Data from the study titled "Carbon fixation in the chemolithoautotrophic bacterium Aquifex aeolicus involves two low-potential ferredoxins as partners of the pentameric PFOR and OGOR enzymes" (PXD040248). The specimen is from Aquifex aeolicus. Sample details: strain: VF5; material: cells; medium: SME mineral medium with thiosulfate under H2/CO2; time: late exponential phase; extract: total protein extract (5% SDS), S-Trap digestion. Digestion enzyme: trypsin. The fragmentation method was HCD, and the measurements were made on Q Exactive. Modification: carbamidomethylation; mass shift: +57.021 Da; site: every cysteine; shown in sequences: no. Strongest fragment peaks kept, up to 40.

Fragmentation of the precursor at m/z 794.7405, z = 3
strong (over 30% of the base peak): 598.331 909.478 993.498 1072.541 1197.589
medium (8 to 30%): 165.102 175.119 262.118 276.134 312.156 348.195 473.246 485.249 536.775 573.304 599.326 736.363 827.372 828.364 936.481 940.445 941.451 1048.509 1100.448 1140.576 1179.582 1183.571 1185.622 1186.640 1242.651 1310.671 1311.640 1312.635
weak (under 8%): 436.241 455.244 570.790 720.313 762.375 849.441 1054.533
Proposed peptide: RAQELPVDYIGFGSIYHTSTK
Assignment confidence: confident
Alternatives: none
Intensity explained: 76%; Backbone bonds with an ion: 13 of 20; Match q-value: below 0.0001
Peak labels: [(262.118, "int(GFG)"), (312.156, "int(PVD)"), (348.195, "b6(2+)"), (436.241, "y4"), (455.244, "b8(2+)"), (485.249, "b4"), (536.775, "b9(2+)"), (570.790, "y10(2+)"), (573.304, "y5"), (598.331, "b5"), (736.363, "y6"), (849.441, "y7"), (909.478, "b8"), (936.481, "y8"), (993.498, "y9"), (1054.533, "b9-18"), (1072.541, "b9"), (1140.576, "y10"), (1179.582, "y11-18"), (1185.622, "b10"), (1197.589, "y11"), (1242.651, "b11"), (1310.671, "y12")]